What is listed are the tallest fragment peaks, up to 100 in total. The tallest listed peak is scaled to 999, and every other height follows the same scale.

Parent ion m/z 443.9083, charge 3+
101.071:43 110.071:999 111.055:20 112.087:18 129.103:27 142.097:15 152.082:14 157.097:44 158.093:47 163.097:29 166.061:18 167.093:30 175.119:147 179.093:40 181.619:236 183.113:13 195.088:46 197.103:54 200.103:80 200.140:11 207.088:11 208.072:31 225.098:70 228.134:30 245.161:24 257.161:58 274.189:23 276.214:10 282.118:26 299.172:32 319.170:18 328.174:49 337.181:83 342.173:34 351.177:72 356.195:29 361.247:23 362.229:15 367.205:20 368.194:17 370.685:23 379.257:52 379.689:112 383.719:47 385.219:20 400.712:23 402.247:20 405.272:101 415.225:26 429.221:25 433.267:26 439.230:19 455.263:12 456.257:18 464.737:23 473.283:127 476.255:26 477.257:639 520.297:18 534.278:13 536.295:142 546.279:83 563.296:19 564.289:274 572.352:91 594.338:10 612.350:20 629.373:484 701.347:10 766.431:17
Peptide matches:
- (itraq8)-D(cam)SHGVAQVR, good
Modifications: an iTRAQ 8-plex tag on the N-terminus and carbamidomethylation on D1
Mass error: -5.5 ppm
Share of listed intensity explained: 80%
Cleavages seen: 8 of 8
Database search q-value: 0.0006
Residues whose order the peaks leave open: none
Fragment matches: y1+ 175.119 | y2+ 274.189 | y3+ 402.247 | y4+ 473.283 | y5+ 572.352 | y6+ 629.373 | y7+ 766.431 | y7++ 383.719 | b1+ 477.257 | b2+ 564.289 | b3+ 701.347 | b3++ 351.177 | b4++ 379.689 | b5++ 429.221 | b6++ 464.737 | y1-NH3+ 158.093 | y2-NH3+ 257.161 | y3-NH3+ 385.219 | y4-NH3+ 456.257 | y6-NH3+ 612.350 | b2-H2O+ 546.279 | b3-H2O++ 342.173 | b4-H2O++ 370.685 | a2+ 536.295 | internal GV-CO 129.103 | internal GV 157.097 | internal HG-CO 167.093 | internal HG 195.088 | internal SH-CO 197.103 | internal AQ 200.103 | internal QV-CO 200.140 | internal SH-H2O 207.088 | internal SH 225.098 | internal QV 228.134 | internal SHG 282.118 | internal VAQ 299.172 | internal GVAQ 356.195 | Imm-Q 101.071 | Imm-H 110.071 | Imm-R-NH3 112.087

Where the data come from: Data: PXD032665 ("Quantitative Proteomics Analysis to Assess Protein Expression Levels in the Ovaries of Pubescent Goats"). The sample was taken from Capra hircus. Conditions of this sample: strain: Anhui white goat; material: ovary; itraq mix: prepubertal and pubertal ovaries. Enzyme: trypsin. Tandem mass spectra were obtained on Q Exactive HF.